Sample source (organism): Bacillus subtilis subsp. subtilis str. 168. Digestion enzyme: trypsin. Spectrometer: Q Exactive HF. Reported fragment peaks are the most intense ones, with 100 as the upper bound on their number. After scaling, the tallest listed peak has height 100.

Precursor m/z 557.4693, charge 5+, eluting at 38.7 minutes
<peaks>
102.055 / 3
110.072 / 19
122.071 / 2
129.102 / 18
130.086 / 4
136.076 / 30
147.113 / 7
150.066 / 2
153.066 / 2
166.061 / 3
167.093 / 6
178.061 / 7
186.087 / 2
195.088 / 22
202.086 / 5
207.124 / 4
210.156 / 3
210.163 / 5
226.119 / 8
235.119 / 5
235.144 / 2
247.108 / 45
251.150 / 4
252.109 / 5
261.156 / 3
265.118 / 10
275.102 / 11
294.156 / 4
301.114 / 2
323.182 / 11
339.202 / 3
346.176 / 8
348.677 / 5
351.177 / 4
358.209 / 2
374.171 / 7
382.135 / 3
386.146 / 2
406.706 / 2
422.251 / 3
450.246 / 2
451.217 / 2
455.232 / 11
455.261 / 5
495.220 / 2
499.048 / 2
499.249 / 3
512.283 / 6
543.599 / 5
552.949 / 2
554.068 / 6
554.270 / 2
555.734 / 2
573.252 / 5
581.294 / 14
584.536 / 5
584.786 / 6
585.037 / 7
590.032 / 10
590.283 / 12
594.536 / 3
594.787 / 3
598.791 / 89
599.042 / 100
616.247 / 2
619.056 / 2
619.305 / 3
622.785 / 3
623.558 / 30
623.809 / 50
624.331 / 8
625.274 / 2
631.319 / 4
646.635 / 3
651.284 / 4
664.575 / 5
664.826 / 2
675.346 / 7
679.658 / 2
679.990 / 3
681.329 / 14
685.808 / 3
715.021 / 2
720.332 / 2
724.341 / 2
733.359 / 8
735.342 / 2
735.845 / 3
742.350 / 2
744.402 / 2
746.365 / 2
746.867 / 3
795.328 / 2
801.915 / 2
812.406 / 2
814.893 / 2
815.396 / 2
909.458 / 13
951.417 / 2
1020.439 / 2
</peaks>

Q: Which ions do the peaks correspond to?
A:
  136.076 Imm-Y
  110.072 Imm-H
  129.102 y(1)-H2O
  681.329 y(18)^3+
  581.294 y(15)^3+
  909.458 y(8)
  455.232 y(8)^2+
  275.102 b(2)-H2O
  265.118 a(2)
  733.359 y(20)^3+
  624.331 y(11)^2+
  374.171 b(3)-H2O
  147.113 y(1)
  675.346 y(6)
  554.068 p-NH3^5+
  512.283 y(5)
  252.109 int. GHG
  455.261 y(4)
  543.599 y(14)^3+
  130.086 y(1)-NH3
  294.156 int. VGH
  351.177 int. VGHG
  746.867 y(13)^2+ isotope
  499.249 y(23)^5+ isotope
  261.156 y(2)
  339.202 int. PQI
  102.055 a(1)
  382.135 int. HED
  554.270 p-NH3^5+ isotope
  746.365 y(13)^2+
  406.706 y(7)^2+
  724.341 b(7)-H2O
  358.209 y(3)
  812.406 y(7)
  495.220 int. DLHE
  815.396 y(14)^2+ isotope
  499.048 y(23)^5+
  625.274 b(6)-H2O
  742.350 b(7)
  301.114 int. GQD
  814.893 y(14)^2+

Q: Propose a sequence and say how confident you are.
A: EYVGHGVGQDLHEDPQIPHYGPPNK
Probability correct: 99%